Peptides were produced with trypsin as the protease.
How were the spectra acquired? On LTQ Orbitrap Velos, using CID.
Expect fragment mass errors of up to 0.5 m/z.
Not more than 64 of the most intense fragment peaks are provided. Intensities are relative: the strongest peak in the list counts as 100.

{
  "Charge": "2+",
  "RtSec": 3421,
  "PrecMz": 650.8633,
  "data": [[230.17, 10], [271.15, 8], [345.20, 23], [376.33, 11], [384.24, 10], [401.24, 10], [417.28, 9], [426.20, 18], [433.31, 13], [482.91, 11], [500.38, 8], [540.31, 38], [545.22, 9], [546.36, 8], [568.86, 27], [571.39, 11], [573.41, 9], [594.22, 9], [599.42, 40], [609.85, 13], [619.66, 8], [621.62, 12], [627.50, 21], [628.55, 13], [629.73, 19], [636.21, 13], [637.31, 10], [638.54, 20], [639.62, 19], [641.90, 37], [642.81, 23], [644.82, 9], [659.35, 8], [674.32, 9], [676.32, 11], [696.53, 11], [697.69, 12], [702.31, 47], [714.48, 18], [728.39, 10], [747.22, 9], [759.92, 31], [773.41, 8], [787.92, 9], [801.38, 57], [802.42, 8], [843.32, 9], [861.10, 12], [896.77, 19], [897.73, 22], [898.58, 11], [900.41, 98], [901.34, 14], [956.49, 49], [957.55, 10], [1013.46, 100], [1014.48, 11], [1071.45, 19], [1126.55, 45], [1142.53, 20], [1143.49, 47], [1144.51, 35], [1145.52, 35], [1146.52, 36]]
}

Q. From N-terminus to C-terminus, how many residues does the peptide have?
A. 8 residues in total.

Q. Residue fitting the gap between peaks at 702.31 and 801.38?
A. The spacing of 99.07 matches valine (V), whose residue mass is 99.07.

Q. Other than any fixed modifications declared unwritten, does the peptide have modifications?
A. Yes, specifically a TMT 6/10/11-plex tag on the N-terminus and N-ethylmaleimide on C2.

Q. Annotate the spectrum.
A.
y2-NH3 271.15
b1 345.20
y3-NH3 384.24
y3 401.24
y4 500.38
a2 545.22
y5 599.42
precursor-H2O++ 641.90
a3 674.32
b3 702.31
y6 728.39
a4 773.41
b4 801.38
b4 isotope 802.42
b5 900.41
b5 isotope 901.34
y7 956.49
y7 isotope 957.55
b6 1013.46
b6 isotope 1014.48
b7 1126.55

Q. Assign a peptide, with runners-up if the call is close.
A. [TMT6plex]-DC[Nethylmaleimide]EVVLLR [confident]

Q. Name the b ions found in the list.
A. b1, b3, b4, b5, b6 and b7.

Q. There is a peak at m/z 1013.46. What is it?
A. That's b6 at m/z 1013.46, in other words the first 6 residues (DCEVVL), charge 1+.

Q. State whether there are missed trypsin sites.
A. None.

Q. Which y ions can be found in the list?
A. y3, y4, y5, y6 and y7.